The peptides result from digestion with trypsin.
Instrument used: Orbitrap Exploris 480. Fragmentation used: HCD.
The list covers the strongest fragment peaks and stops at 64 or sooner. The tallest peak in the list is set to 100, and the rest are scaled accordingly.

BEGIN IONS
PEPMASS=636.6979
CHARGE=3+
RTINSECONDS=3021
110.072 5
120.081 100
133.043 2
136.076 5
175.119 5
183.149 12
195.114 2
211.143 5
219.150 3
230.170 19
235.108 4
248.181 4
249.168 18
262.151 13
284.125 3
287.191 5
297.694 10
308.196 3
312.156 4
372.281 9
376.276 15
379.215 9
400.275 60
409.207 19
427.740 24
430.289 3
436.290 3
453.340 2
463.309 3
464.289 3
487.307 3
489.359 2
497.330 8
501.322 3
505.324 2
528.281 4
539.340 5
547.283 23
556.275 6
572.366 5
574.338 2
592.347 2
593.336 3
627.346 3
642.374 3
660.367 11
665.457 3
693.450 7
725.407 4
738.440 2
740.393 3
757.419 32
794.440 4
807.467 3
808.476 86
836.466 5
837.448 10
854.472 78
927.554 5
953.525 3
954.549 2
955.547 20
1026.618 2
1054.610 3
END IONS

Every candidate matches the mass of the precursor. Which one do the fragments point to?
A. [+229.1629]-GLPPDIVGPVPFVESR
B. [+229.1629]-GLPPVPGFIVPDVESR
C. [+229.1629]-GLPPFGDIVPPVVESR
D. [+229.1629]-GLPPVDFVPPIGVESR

D fits best.

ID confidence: 99%
Explained peaks:
  120.081 imm(F)
  808.476 b6
  854.472 y8
  400.275 b2
  757.419 y7
  427.740 y8^2
  547.283 y5
  955.547 b7
  409.207 internal-PPVD
  230.170 cleaved tag
  262.151 y2
  183.149 internal-LP-CO
  660.367 y6
  837.448 y8-NH3
  379.215 y7^2
  372.281 a2
  497.330 b3
  693.450 b5
  556.275 internal-PPVDF
  836.466 y8-H2O
  175.119 y1
  211.143 internal-LP
  927.554 a7
  287.191 b1
  312.156 internal-PVD
  740.393 y7-NH3
  665.457 a5
  308.196 internal-LPP
  1054.610 b8
  464.289 internal-PPIGV
  1026.618 a8
  195.114 internal-PP